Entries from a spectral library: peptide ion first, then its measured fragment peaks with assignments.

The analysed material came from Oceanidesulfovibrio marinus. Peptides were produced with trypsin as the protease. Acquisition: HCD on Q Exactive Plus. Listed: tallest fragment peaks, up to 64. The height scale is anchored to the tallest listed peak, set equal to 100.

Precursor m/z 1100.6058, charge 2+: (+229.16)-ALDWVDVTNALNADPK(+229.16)
{230.170, 8} intact tag;
{273.212, 1} a1;
{301.207, 4} b1;
{376.275, 3} y1;
{414.290, 4} b2;
{471.312, 1};
{472.325, 5};
{473.328, 100} y2;
{529.318, 21} b3;
{588.355, 3} y3;
{659.393, 1} y4;
{715.397, 5} b4;
{773.433, 2} y5;
{814.465, 6} b5;
{886.522, 2} y6;
{929.492, 10} b6;
{1028.561, 5} b7;
{1071.599, 1} y8;
{1091.604, 2} precursor-H2O++;
{1092.094, 4} precursor-NH3++;
{1129.606, 3} b8;
{1172.643, 2} y9;
{1243.650, 2} b9;
{1271.716, 3} y10;
{1314.688, 3} b10;
{1386.741, 2} y11;
{1427.771, 2} b11;
{1671.883, 2} y13;
{1710.860, 2} b14-NH3;
{1727.879, 15} b14;
{2043.084, 1}
Estimated probability: 99%

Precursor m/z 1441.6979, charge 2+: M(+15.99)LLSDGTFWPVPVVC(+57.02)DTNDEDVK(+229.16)
{159.091, 8} immonium W;
{169.133, 13};
{197.128, 15} b2-CH4SO;
{230.170, 6} intact tag;
{233.131, 17} a2;
{261.126, 39} b2;
{296.196, 5} internal VPV;
{310.211, 8} b3-CH4SO;
{334.121, 6};
{334.155, 8} internal FW;
{343.124, 5};
{344.163, 5};
{374.210, 51} b3;
{376.275, 44} y1;
{383.207, 11} internal WPV;
{447.205, 8};
{457.248, 6};
{461.241, 7} b4;
{472.183, 5};
{475.343, 54} y2;
{490.192, 9};
{492.222, 5} internal GTFW;
{558.256, 7} b5-H2O;
{576.269, 12} b5;
{590.371, 16} y3;
{652.329, 7};
{670.339, 6} b7-CH4SO;
{676.271, 8};
{688.340, 5};
{694.281, 6};
{698.315, 6};
{716.324, 19} b7-H2O;
{719.413, 32} y4;
{732.302, 6};
{734.335, 12} b7;
{750.312, 9};
{768.320, 6};
{799.397, 14};
{810.392, 23} y12++;
{817.408, 13} y5-NH3;
{834.439, 9} y5;
{845.385, 11};
{863.395, 28} b8-H2O;
{872.393, 5};
{881.409, 11} b8;
{908.456, 6} y14++;
{936.392, 9};
{948.482, 9} y6;
{954.401, 5};
{959.494, 6};
{985.471, 9};
{1001.494, 19} y15++;
{1003.486, 18} b9-CH4SO;
{1039.486, 6} a9;
{1049.521, 23} y7;
{1067.488, 17} b9;
{1145.440, 6};
{1164.549, 17};
{1324.588, 27} y9;
{1423.654, 28} y10;
{1619.777, 100} y12;
{1718.847, 6};
{1815.899, 80} y14;
{2001.974, 11} y15
Estimated probability: 99%